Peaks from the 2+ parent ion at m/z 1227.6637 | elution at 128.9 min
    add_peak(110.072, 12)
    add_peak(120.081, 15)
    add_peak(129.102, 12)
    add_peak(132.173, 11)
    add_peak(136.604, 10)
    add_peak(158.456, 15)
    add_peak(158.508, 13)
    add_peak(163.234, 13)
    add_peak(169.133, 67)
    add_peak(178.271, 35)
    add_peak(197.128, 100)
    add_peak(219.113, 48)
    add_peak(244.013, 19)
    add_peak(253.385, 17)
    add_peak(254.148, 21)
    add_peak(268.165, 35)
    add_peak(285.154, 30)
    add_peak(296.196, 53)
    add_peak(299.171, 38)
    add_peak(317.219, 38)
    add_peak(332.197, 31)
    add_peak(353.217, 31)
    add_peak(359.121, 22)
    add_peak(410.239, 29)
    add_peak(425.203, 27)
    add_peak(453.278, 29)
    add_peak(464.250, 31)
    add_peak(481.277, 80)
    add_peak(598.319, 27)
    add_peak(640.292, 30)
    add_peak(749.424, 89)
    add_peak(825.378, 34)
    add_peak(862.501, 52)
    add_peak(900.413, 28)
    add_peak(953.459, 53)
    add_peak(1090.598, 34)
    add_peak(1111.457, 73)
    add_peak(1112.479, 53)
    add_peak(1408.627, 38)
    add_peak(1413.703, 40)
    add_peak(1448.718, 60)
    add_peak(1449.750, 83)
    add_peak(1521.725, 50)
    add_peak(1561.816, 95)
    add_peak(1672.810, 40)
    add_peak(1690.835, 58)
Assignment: GIPVVNAIELENDEVISTMIAVK
Confidence in the match: probable
Modified residues: none; Molecular formula: C108H184N26O36S; Calculated mass: 2453.3087 Da; Precursor mass error: +1.7 ppm; Matched intensity: 41%; Backbone bonds with an ion: 8 of 22; Precursor neutral mass: 2453.313 Da
Identified fragments:
y3: 317.219
y7: 749.424
y8: 862.501
y10: 1090.598
y13: 1448.718
y14: 1561.816
y15: 1690.835
b3: 268.165
y1-H2O: 129.102
y15-H2O: 1672.810
VNA internal: 285.154
PVV internal: 296.196
NAI internal: 299.171
PVVN internal: 410.239
PVVNA internal: 481.277
Looks chimeric with: AFLLGAGGSTDLINAVELASQYDK [z=2] - b2 219.113, b3 332.197, y3 425.203, y5 640.292, y8 953.459

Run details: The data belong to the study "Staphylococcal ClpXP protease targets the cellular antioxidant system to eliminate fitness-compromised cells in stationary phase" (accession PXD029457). This sample is of Staphylococcus aureus origin. The protein sample was treated with trypsin for digestion. Spectrometer: Orbitrap Fusion Lumos.